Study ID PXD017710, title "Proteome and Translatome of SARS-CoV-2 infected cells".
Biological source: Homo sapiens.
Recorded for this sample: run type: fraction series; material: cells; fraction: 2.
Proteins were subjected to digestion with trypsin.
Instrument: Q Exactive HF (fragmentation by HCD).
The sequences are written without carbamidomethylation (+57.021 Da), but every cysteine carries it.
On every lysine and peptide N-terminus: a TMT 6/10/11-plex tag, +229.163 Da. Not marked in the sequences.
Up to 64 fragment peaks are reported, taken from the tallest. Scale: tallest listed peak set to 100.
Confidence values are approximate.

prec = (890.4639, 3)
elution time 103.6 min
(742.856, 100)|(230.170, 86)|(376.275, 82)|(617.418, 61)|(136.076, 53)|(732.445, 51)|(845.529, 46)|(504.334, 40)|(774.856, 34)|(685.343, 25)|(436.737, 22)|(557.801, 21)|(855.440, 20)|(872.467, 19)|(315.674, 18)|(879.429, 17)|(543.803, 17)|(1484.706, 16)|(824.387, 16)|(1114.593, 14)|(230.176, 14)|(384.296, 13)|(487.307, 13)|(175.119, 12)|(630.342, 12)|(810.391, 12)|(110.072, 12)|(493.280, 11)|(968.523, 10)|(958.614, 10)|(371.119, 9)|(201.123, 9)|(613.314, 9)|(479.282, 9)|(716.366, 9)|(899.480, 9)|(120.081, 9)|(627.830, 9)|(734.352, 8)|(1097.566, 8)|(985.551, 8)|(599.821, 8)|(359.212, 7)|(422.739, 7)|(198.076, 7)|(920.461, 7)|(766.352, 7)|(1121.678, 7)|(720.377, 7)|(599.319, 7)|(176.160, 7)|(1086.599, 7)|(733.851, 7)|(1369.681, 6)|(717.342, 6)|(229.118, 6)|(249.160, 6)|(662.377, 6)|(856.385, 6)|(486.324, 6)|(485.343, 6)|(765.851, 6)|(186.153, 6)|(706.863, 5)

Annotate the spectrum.
136.076	Y immonium
201.123	int DL-CO
229.118	int DL
230.170	cleaved tag
315.674	b3++
359.212	b1
376.275	y1
436.737	b5++
486.324	y2-H2O
487.307	y2-NH3
493.280	b6++
504.334	y2
557.801	b7++
613.314	b3-NH3
617.418	y3
630.342	b3
717.342	b10++
732.445	y4
765.851	b11-H2O++
766.352	b11-H2O++ isotope
774.856	b11++
845.529	y5
855.440	b5-NH3
856.385	b12++
872.467	b5
958.614	y6
968.523	b6-NH3
985.551	b6
1086.599	a7
1097.566	b7-NH3
1114.593	b7
1121.678	y7
1369.681	b10-CH4SO
1484.706	b11-CH4SO

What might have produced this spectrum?
ERDLELEM(+15.99)GDDYILDLQK
Confidence in the match: near certain, 99%